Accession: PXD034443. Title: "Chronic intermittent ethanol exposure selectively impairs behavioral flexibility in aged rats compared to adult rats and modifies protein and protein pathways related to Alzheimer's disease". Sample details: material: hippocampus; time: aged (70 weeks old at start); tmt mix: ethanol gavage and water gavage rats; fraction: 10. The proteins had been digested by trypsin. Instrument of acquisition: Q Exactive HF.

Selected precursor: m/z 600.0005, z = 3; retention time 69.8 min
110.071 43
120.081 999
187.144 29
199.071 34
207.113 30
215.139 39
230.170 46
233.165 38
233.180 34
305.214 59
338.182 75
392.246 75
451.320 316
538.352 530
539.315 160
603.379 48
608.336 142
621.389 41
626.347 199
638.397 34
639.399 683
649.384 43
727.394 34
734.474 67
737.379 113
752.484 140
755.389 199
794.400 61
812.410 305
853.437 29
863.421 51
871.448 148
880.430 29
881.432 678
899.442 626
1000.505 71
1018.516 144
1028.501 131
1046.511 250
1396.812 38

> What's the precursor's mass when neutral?
Neutral mass: 1796.980 Da; formula: (m/z − 1.00728) × 3.

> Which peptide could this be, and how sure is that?
  [TMTpro]-SFSEGSFLTSK[TMTpro], 99%

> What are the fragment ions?
120.081	immonium F
187.144	int(LT-CO)
215.139	int(LT)
305.214	tag ion
392.246	b_1
451.320	y_1
538.352	y_2
539.315	b_2
608.336	b_3-H2O
621.389	y_3-H2O
626.347	b_3
639.399	y_3
727.394	a_4
734.474	y_4-H2O
737.379	b_4-H2O
752.484	y_4
755.389	b_4
794.400	b_5-H2O
812.410	b_5
871.448	a_6
881.432	b_6-H2O
899.442	b_6
1018.516	a_7
1028.501	b_7-H2O
1046.511	b_7

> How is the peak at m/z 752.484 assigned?
The m/z 752.484 peak is y_4, meaning the last 4 residues (LTSK), charge 1+.

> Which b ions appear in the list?
b1, b2, b3, b4, b5, b6 and b7.

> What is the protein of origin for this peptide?
Oxysterol-binding protein (Osbp2, D3ZHG4), residues 416 to 426.